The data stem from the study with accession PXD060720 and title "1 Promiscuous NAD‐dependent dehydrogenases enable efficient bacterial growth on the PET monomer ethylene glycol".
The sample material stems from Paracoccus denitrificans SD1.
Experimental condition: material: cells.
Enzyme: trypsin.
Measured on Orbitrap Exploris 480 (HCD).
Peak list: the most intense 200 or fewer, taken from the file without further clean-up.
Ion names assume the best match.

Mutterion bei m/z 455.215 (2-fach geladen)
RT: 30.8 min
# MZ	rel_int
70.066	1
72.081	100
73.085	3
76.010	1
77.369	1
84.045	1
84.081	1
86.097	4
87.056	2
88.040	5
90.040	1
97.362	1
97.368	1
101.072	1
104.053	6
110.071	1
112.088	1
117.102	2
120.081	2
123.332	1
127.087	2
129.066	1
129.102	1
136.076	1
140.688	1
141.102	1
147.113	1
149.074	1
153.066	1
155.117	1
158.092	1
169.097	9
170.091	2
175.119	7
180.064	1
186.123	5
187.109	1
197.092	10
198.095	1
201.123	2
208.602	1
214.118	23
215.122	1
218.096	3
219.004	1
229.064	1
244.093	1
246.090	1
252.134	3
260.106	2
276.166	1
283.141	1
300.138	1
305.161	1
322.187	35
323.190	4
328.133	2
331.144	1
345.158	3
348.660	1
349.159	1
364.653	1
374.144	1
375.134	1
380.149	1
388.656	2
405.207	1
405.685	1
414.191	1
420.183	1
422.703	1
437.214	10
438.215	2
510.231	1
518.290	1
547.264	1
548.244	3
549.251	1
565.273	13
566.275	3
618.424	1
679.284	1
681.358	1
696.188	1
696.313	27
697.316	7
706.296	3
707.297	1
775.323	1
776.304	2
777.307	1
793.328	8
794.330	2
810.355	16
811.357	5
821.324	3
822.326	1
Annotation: y(1) at 175.119; y(2) at 322.187; y(3) at 437.214; y(4) at 565.273; y(4)^2 at 283.141; y(5) at 696.313; y(5)^2 at 348.660; y(6) at 810.355; y(6)^2 at 405.685; b(2) at 214.118; b(3) at 345.158; y(1)-NH3 at 158.092; y(2)-NH3 at 305.161; y(3)-NH3 at 420.183; y(4)-H2O at 547.264; y(4)-NH3 at 548.244; y(5)-NH3 at 679.284; y(6)-NH3 at 793.328; b(2)-NH3 at 197.092; b(3)-NH3 at 328.133; a(2) at 186.123; internal NM-CO at 218.096; internal QD at 244.093; internal NM at 246.090; internal MQ at 260.106; internal MQD at 375.134; Imm-V at 72.081; Imm-Q-NH3 at 84.045; Imm-N at 87.056; Imm-D at 88.040; Imm-Q at 101.072; Imm-M at 104.053; Imm-R-NH3 at 112.088; Imm-F at 120.081; Imm-V M+1 at 73.085; b(2)-NH3 M+1 at 198.095; b(2) M+1 at 215.122; y(2) M+1 at 323.190; y(5)^2 M+1 at 349.159; y(3) M+1 at 438.215; y(4)-NH3 M+1 at 549.251; y(4) M+1 at 566.275; y(5) M+1 at 697.316; y(6)-NH3 M+1 at 794.330; y(6) M+1 at 811.357
Interpretation: VNMQDFR - high
Modified residues: none
Matched intensity: 85%
Bond coverage: 6 of 6
Organism: Paracoccus denitrificans
Measured neutral mass: 908.415 Da
Order not fixed by the main ion series: none